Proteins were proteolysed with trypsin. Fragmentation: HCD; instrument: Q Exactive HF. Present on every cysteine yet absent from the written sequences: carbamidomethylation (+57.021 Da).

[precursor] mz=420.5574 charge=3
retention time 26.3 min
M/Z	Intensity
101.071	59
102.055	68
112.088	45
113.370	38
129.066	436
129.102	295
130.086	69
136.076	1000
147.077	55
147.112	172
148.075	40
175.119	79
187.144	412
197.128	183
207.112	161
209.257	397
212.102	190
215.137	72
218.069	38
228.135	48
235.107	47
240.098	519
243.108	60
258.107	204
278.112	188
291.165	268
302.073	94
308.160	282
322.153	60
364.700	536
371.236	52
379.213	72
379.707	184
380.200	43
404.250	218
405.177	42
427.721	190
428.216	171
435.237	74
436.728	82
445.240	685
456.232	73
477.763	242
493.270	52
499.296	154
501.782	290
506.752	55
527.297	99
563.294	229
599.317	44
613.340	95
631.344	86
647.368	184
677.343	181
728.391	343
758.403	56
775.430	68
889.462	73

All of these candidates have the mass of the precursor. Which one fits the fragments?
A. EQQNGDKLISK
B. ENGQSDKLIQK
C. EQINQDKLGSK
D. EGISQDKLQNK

Candidate C: EQINQDKLGSK. Count the b and y ions that match: 3 for A, 1 for B, 9 for C and 1 for D.

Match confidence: 99%
Annotated peaks:
imm(Q)	101.071
a1	102.055
y1-H2O	129.102
y1-NH3	130.086
y1	147.112
b2-H2O	240.098
b2	258.107
y3	291.165
y7-H2O^2	379.213
y7-NH3^2	379.707
y4	404.250
y8-NH3^2	436.728
y8^2	445.240
y9-NH3^2	493.270
y9^2	501.782
y6	647.368
y7-NH3	758.403
y7	775.430
y8	889.462